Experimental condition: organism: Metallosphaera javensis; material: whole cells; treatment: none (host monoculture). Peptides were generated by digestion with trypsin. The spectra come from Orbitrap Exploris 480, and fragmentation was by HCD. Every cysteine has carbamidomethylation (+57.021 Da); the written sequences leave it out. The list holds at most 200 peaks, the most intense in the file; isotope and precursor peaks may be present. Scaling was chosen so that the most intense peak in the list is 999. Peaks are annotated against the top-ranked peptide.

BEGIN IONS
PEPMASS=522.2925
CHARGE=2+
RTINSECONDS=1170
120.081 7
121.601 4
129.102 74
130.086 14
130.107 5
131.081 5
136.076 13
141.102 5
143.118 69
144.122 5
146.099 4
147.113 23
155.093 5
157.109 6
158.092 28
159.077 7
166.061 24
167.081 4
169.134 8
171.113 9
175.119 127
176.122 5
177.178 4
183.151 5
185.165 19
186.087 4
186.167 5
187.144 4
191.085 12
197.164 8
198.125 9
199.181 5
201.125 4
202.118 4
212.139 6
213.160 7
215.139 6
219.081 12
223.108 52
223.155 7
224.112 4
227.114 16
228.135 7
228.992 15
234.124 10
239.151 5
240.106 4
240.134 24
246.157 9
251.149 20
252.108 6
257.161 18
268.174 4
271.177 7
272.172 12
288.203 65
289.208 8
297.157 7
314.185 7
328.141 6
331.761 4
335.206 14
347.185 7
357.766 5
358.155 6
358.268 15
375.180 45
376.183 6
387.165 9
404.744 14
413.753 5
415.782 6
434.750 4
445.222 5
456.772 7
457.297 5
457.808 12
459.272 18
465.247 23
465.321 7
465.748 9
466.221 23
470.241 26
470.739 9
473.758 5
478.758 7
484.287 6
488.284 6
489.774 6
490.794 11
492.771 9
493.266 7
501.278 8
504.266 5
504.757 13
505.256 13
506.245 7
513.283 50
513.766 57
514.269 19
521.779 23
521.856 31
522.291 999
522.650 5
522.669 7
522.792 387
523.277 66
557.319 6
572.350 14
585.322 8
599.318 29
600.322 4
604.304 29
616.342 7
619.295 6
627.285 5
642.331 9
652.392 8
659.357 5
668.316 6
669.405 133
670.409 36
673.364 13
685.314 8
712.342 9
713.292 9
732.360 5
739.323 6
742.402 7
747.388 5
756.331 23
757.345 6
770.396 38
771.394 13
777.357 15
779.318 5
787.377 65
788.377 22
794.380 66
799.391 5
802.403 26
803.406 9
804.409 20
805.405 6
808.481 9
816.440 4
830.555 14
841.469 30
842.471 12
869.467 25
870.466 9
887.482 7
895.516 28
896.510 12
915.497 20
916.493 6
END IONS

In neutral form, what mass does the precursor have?
Taking the proton mass 1.00728 off the m/z and then multiplying by 2 gives 1042.570 Da.

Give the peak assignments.
y1 +R at 175.119, y4 +GQV at 459.272, y5 +I at 572.350, y6 +P at 669.405, y6++ at 335.206, y8++ +SR at 456.772, b2 +MS at 219.081, b3 +R at 375.180, b5 +PI at 585.322, b6 +G at 642.331, b7 +Q at 770.396, b8 +V at 869.467, y1-H2O at 157.109, y1-NH3 at 158.092, y2-NH3 at 257.161, y7-NH3 at 808.481, y7-NH3++ at 404.744, y8-NH3 at 895.516, b3-NH3 at 358.155, a2 at 191.085, a3 at 347.185, a7 at 742.402, a8 at 841.469, p-H2O++ at 513.283, p++ at 522.291, y1 iso1 at 176.122, b3 iso1 at 376.183, p++ iso1 at 522.792, y6 iso1 at 670.409, b7 iso1 at 771.394, a8 iso1 at 842.471, b8 iso1 at 870.466

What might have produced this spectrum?
MSRPIGQVR
Probability correct: 0.99
Could also be: none found

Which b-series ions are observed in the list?
b2, b3, b5, b6, b7 and b8.

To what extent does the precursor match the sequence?
The calculated m/z is 522.2926, so the error is -0.1 ppm.

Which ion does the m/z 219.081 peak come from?
It is b2 at m/z 219.081: the first 2 residues (MS), charge 1+.

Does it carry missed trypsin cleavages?
The peptide contains none.